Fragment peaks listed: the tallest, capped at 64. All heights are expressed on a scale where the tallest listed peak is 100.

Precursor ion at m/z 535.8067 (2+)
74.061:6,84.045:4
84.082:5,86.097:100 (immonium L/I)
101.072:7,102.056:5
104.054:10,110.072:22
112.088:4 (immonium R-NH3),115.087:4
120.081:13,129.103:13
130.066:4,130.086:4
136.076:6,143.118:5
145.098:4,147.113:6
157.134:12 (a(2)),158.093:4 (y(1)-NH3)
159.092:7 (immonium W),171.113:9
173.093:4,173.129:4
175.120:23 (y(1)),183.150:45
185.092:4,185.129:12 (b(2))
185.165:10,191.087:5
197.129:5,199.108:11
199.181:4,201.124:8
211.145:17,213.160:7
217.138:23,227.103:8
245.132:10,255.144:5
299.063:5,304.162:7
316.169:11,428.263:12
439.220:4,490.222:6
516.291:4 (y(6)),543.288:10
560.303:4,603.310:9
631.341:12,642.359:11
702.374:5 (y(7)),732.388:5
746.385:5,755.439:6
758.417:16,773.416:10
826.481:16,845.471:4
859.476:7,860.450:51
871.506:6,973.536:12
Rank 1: AIALWAAAGAR (0.55)
Precursor neutral mass: 1069.599 Da

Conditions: Sample from Streptomyces rimosus subsp. rimosus. Sample conditions: material: cells. The peptides result from digestion with trypsin. Source instrument: Q Exactive HF. Peaks come from MaxQuant's processed lists, in which most multiply charged fragments are given as 1+.